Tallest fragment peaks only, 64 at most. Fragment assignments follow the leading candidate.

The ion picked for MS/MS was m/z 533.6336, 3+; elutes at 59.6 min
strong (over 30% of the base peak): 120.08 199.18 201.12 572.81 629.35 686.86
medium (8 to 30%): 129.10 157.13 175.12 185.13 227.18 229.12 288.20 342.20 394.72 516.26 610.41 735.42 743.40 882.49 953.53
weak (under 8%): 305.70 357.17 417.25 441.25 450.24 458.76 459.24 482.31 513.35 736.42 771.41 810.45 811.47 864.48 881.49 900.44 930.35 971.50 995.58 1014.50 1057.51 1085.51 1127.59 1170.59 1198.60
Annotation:
m/z 175.12: y1
m/z 288.20: y2
m/z 417.25: y3
m/z 394.72: y7^2+
m/z 459.24: y8^2+
m/z 516.26: y9^2+
m/z 572.81: y10^2+
m/z 629.35: y11^2+
m/z 686.86: y12^2+
m/z 743.40: y13^2+
m/z 227.18: b2
m/z 342.20: b3
m/z 771.41: y7-17
m/z 450.24: y8-18^2+
m/z 1014.50: y9-17
m/z 1127.59: y10-17
m/z 199.18: a2
m/z 201.12: int LD-28
m/z 229.12: int LD
m/z 357.17: int LNE
Leading candidate: LLDLLNEGSARELR (99%)
Modified residues: none; Elemental formula: C68H119N21O23; Calculated monoisotopic mass: 1597.8788 Da; Bonds covered: 10 of 13; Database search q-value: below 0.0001; From protein: Kinesin-like protein KIF22 (Kif22, Q3V300); Protein's organism: Mus musculus; Observed mass: 1597.879 Da; Stretches of unproven order: G8-R11

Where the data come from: The sample under study is from Mus musculus. The sample: material: nuclear extract; extract: GFP-trap immunoprecipitate. The protein sample was treated with trypsin for digestion. Instrument: Q Exactive HF-X, HCD.